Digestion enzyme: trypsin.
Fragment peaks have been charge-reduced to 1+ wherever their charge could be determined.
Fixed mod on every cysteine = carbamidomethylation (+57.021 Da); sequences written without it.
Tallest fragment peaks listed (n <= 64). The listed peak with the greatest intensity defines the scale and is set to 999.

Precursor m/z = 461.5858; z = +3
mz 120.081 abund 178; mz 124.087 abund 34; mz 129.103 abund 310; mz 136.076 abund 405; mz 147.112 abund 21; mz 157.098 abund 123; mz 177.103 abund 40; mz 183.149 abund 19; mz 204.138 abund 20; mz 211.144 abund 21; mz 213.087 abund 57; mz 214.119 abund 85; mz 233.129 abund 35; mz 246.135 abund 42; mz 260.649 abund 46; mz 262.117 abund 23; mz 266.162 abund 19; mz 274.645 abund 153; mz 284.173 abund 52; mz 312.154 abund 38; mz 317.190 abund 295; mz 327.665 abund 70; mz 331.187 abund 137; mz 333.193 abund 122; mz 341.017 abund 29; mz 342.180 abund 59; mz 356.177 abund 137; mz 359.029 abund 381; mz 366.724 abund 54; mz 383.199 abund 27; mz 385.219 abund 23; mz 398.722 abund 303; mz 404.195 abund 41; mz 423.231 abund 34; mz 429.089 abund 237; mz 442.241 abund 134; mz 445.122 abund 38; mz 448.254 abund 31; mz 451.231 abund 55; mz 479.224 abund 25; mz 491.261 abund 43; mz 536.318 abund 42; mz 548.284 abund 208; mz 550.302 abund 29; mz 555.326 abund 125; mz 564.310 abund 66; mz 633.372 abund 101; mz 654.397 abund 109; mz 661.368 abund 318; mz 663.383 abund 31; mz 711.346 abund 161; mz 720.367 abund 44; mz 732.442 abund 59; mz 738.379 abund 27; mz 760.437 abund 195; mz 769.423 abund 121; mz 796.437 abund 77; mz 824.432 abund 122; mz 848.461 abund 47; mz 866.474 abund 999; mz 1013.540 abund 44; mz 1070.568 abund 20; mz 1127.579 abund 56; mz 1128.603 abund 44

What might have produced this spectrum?
GVVGGFPDVLGTHK
Probability: 99%

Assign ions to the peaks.
120.081  Imm-F
129.103  a2
147.112  y1
157.098  b2
214.119  int VGG
262.117  int GGF
266.162  y2-H2O
284.173  y2
312.154  int PDV
385.219  y3
442.241  y4
555.326  y5
654.397  y6
711.346  b8-H2O
769.423  y7
848.461  y8-H2O
866.474  y8
1013.540  y9
1070.568  y10
1127.579  y11

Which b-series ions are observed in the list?
b2.

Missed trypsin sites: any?
There are none.

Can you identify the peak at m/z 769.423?
m/z 769.423 represents y7, namely the last 7 residues (DVLGTHK), charge 1+.